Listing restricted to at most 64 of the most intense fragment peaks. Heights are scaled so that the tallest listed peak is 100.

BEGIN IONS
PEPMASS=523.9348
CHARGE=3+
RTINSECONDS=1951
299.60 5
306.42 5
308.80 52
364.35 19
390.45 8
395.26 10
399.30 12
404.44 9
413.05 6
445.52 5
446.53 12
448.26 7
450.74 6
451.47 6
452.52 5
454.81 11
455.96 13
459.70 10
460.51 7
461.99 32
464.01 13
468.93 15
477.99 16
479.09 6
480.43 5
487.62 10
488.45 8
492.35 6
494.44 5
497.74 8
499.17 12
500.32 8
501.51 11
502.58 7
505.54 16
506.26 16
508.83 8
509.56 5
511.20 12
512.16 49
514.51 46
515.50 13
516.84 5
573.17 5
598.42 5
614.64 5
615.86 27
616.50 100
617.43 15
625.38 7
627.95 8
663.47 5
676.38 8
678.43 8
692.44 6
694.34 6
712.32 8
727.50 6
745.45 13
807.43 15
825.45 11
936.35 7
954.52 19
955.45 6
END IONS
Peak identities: y_6 616.50; y_6^2 308.80; y_13^3 461.99; y_7-H2O^2 364.35; b_9 954.52; b_9^2 477.99; b_8-H2O 807.43; y_6 M+1 617.43; b_9-H2O^2 468.93; y_7 745.45; b_8 825.45; b_8-H2O^2 404.44; b_7 712.32; y_4 448.26; b_6 625.38; b_7-H2O 694.34; b_9 M+1 955.45; y_13^2 692.44; y_6-H2O 598.42; y_10^2 516.84
Proposed sequence: ADHTLSSLEPAHSAK(+6) (high, 99%)
Precursor mass error: -4.1 ppm | Share of listed intensity explained: 44% | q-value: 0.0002 | Taxon: Mus musculus | Neutral mass: 1568.783 Da | Stretches of unproven order: A1-D2, H3-L5, P10-A11, H12-K15

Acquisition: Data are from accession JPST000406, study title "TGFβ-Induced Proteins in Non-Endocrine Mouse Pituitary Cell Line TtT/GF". The biological material was derived from Mus musculus. Experimental condition: strain: TtT/GF; material: cultured cells; silac mix: vehicle (light) and TGFβ (heavy); fraction: fraction 13. The protease here was trypsin. Instrument: LTQ Orbitrap. Fragment m/z values are accurate only to about 0.5.